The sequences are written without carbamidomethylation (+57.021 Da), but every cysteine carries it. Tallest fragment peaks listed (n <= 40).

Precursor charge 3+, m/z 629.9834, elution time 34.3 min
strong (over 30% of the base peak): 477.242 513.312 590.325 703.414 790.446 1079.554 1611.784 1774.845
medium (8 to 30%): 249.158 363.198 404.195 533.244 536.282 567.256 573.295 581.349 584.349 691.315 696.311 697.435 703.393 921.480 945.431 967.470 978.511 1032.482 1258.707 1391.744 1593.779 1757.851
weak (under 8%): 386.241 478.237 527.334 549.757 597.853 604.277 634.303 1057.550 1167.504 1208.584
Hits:
* IYSGKMETGMSLLNSTR: 99%
Molecular formula: C79H134N22O27S2
Theoretical neutral mass: 1886.9230 Da
Precursor error: +2.8 ppm
Cleavages seen: 11 of 16
From protein: Elongation factor G (fusA, B8H414)
Residues: 330-346
Organism: Caulobacter vibrioides
Neutral mass: 1886.928 Da
Residues the ladder does not order: S3-M6, S15-R17
Peaks accounted for: 590.325 = y5 | 790.446 = y7 | 1611.784 = y15 | 477.242 = y4 | 1774.845 = y16 | 703.414 = y6 | 1079.554 = y10 | 1757.851 = y16-NH3 | 978.511 = y9 | 363.198 = y3 | 249.158 = a2 | 967.470 = b9 | 404.195 = int SGKM | 1593.779 = y15-H2O | 573.295 = y5-NH3 | 921.480 = y8 | 1167.504 = b11-H2O | 549.757 = b10++ | 1208.584 = y11

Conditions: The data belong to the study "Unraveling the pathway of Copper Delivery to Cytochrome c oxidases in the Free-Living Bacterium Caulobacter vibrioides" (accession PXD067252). organism=Caulobacter vibrioides NA1000. Sample conditions: strain: NA1000; material: whole cells. The protein sample was treated with trypsin for digestion. Spectra from timsTOF Pro.